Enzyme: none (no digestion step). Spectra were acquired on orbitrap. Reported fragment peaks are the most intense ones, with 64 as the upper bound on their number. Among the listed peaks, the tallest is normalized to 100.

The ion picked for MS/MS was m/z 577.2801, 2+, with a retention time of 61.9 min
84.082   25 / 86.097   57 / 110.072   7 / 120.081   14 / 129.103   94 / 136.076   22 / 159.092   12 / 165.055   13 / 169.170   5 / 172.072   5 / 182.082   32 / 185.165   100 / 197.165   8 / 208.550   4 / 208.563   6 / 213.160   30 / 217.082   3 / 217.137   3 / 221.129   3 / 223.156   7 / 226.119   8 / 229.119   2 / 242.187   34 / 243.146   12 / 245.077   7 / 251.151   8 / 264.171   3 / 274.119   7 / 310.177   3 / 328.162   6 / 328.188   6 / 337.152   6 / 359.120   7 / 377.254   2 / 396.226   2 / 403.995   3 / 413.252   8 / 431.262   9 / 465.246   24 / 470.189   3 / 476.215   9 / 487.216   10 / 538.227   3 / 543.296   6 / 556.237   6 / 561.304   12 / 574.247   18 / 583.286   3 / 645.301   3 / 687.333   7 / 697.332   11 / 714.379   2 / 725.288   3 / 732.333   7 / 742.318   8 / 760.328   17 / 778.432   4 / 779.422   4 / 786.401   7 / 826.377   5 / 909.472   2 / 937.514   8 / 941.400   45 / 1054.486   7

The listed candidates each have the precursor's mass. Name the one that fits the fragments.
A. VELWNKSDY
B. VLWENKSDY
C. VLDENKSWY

Selected: C, VLDENKSWY.

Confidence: 99%
Fragment assignments:
ion	m/z
a2	185.165
immonium L/I	86.097
y7	941.400
y1	182.082
b2	213.160
immonium K-NH3	84.082
immonium Y	136.076
immonium W	159.092
internal NK	243.146
y5	697.332
internal DENK	487.216
internal DEN	359.120
internal DE	245.077
y8	1054.486
b7	786.401
internal SW	274.119
b3	328.188
y6	826.377
y4	583.286
internal DE-CO	217.082
b3-H2O	310.177
internal LD	229.119